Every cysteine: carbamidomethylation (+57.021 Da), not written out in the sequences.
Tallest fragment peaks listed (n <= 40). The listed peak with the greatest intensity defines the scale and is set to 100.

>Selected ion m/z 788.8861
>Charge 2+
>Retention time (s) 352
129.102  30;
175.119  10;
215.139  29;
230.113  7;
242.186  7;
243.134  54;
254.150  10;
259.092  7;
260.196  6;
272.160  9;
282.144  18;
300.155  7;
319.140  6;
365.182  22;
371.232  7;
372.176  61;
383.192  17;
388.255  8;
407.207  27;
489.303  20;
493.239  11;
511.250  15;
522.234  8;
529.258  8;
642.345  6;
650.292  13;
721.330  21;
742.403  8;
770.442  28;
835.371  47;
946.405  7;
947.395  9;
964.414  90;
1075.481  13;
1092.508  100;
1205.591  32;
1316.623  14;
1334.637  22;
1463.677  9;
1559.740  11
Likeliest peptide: LEEIKENAQDTMR
Conf.: 0.99
Other candidates: n/a
Modified residues: none
Error: +0.9 ppm
Explained intensity: 71%
Measured neutral mass: 1575.758 Da
Identified fragments:
| m/z | ion |
|---|---|
| 175.12 | y1 |
| 215.14 | a2 |
| 242.19 | int(IK) |
| 243.13 | b2 |
| 259.09 | int(EE) |
| 372.18 | b3 |
| 407.21 | y3 |
| 522.23 | y4 |
| 650.29 | y5 |
| 721.33 | y6 |
| 742.40 | b6 |
| 835.37 | y7 |
| 946.41 | y8-H2O |
| 947.40 | y8-NH3 |
| 964.41 | y8 |
| 1075.48 | y9-NH3 |
| 1092.51 | y9 |
| 1205.59 | y10 |
| 1316.62 | y11-H2O |
| 1334.64 | y11 |
| 1463.68 | y12 |

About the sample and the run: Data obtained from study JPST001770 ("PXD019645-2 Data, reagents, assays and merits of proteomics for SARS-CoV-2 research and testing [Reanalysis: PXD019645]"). enzyme=trypsin. Run on Orbitrap Fusion Lumos.